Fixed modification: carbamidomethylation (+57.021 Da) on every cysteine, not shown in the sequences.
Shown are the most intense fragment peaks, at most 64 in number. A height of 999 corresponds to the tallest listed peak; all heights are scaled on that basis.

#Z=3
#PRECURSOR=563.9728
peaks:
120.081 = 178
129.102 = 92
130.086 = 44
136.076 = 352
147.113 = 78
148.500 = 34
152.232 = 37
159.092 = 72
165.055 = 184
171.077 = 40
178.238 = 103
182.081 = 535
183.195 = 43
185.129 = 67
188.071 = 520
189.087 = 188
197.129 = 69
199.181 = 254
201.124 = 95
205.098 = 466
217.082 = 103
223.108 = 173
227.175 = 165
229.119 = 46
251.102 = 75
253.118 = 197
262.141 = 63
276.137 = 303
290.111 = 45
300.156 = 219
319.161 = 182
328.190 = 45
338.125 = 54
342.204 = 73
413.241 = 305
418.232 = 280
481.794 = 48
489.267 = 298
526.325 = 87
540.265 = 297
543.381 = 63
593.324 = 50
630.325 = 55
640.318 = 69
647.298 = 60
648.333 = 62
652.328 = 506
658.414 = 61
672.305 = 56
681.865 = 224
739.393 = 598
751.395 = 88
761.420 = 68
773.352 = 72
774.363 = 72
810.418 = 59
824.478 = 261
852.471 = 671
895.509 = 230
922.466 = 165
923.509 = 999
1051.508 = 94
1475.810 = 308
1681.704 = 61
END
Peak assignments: [(147.11, "y1 +K"), (262.14, "y2 +D"), (319.16, "y3 +G"), (418.23, "y4 +V"), (489.27, "y5 +A"), (652.33, "y6 +Y"), (751.40, "y7 +V"), (922.47, "y9 +GN"), (1051.51, "y10 +E"), (227.18, "b2 +IL"), (342.20, "b3 +D"), (413.24, "b4 +A"), (526.33, "b5 +L"), (129.10, "y1-H2O"), (130.09, "y1-NH3"), (199.18, "a2"), (300.16, "int LDA"), (136.08, "immonium Y")]
Putative peptide: ILDALLEGNVYAVGDK
P(correct): 0.99
Mods: none
Elemental formula: C76H124N18O25
Precursor mass error: -1.1 ppm
Bond coverage: 13 of 15
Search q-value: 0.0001
From protein: Glutathione S-transferase 1-1-like (LOC113497008, A0A7E5VV92)
Location: 198-213
Precursor neutral mass: 1688.897 Da

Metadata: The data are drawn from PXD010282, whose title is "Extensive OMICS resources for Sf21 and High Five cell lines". Species listed for the study: Spodoptera frugiperda and Trichoplusia ni. Sample conditions: strain: High Five; material: cells; extract: tryptic peptides, high pH reversed-phase prefractionated; method: MaxQuant Andromeda peak list, HCD FTMS. Digest: trypsin. Multiply charged fragments may be listed at their singly charged m/z, since the data were charge-deconvoluted.